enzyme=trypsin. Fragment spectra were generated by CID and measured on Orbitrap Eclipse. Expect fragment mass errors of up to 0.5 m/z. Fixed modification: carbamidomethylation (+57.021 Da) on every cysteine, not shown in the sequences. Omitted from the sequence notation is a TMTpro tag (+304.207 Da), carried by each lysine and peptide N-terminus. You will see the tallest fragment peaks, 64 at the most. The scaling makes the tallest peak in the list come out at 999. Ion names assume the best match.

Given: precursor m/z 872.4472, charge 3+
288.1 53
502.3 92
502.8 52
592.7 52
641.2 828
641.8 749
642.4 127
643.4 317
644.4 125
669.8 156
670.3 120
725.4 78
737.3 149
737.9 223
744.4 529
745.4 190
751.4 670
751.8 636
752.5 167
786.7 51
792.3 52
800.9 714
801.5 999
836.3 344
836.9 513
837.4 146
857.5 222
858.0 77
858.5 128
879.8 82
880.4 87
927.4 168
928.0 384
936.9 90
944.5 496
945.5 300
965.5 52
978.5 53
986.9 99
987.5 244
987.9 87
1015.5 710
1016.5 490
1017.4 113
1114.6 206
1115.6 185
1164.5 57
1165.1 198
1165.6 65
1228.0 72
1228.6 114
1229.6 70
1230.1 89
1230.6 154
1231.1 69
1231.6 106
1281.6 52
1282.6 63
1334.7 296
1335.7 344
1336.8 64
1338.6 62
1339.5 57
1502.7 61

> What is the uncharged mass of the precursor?
2614.320 Da, where the mass equals 3 times (m/z − 1.00728).

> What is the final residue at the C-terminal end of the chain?
It is arginine (R).

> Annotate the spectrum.
y2+ +LR = 288.1; y5+ +PEE = 643.4; y6+ +T = 744.4; y7+ +I = 857.5; y8+ +S = 944.5; y9+ +A = 1015.5; y10+ +V = 1114.6; y12+ +GY = 1334.7; y13++ +D = 725.4; b6++ = 502.3; b8+ +YD = 1281.6; b8++ = 641.2; b9+ +G = 1338.6; b9++ = 669.8; b10++ +Y = 751.4; b11++ +V = 800.9; b12++ +A = 836.9; b13++ +S = 880.4; b14++ +I = 936.9; b15++ +T = 987.5; b18++ +PEE = 1165.1; y8-NH3+ or b14-H2O++ = 927.4; y5+ 13C = 644.4; y6+ 13C = 745.4; y8+ 13C = 945.5; y9+ 13C = 1016.5; b9+ 13C = 1339.5

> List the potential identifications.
{"RVENAEYDGYVASITPEELR": "secure, 99%"}

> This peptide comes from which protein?
Pyruvate dehydrogenase E1 component alpha subunit (KY5_4133, A0A291QBR9), residues 47 to 66.

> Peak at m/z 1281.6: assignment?
At m/z 1281.6: b8+, corresponding to the first 8 residues (RVENAEYD), charge 1+.

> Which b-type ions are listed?
b6, b8, b9, b10, b11, b12, b13, b14, b15 and b18.

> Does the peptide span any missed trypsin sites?
After R1; 1 in total.